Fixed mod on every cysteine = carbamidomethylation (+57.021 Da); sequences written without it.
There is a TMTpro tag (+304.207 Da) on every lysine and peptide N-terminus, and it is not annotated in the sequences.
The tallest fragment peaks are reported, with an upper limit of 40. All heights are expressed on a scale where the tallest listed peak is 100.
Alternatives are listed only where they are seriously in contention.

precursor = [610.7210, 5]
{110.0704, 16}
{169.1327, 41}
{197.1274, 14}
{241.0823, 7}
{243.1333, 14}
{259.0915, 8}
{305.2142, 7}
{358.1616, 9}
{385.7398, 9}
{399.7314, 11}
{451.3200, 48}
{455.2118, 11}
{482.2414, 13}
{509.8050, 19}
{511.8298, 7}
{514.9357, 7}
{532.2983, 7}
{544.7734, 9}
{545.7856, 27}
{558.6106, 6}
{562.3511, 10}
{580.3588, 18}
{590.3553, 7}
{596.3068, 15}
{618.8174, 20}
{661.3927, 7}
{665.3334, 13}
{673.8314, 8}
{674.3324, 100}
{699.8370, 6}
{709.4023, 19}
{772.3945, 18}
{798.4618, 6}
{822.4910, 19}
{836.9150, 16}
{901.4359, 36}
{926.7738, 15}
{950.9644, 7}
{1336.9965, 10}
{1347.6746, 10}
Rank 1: VWAHYEEQPVEEVMPVLEEK
Assignment confidence: very high, 99%
PTMs: only the fixed ones
Molecular formula: C127[13C]14H215N27[15N]4O41S
Mass error: -2.5 ppm
Explained intensity: 79%
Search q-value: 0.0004
From protein: Staphylococcal nuclease domain-containing protein 1 (SND1, Q7KZF4)
Protein positions: 657-676
Taxon: Homo sapiens
Observed mass: 3048.569 Da
Residues whose order the peaks leave open: V1-W2, Y5-E6, E7-Q8, P9-V10, P15-V16
Fragment matches:
{110.0704, 16} = imm. H
{169.1327, 41} = internal PV-CO
{197.1274, 14} = internal PV
{241.0823, 7} = internal EE-H2O
{243.1333, 14} = internal LE
{259.0915, 8} = internal EE
{305.2142, 7} = cleaved tag
{358.1616, 9} = internal VEE
{385.7398, 9} = none
{399.7314, 11} = b(4)^2+
{451.3200, 48} = y(1)
{455.2118, 11} = internal PVEE
{482.2414, 13} = none
{509.8050, 19} = y(6)^2+
{511.8298, 7} = none
{514.9357, 7} = none
{532.2983, 7} = none
{544.7734, 9} = none
{545.7856, 27} = b(6)^2+
{558.6106, 6} = none
{562.3511, 10} = y(2)-H2O
{580.3588, 18} = y(2)
{590.3553, 7} = b(2)
{596.3068, 15} = none
{618.8174, 20} = none
{661.3927, 7} = b(3)
{665.3334, 13} = b(8)-H2O^2+
{673.8314, 8} = none
{674.3324, 100} = b(8)^2+
{699.8370, 6} = none
{709.4023, 19} = y(3)
{772.3945, 18} = b(10)^2+
{798.4618, 6} = b(4)
{822.4910, 19} = y(4)
{836.9150, 16} = b(11)^2+
{901.4359, 36} = b(12)^2+
{926.7738, 15} = none
{950.9644, 7} = b(13)^2+
{1336.9965, 10} = none
{1347.6746, 10} = b(8)

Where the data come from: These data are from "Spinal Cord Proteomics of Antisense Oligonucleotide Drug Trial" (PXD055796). The biological source of the sample is Homo sapiens. Sample details: run type: fraction series; material: spinal cord tissue; extract: high-pH reversed-phase peptide fraction; fraction: 62. Cleavage enzyme: trypsin. Instrument = Orbitrap Astral; fragmentation = HCD.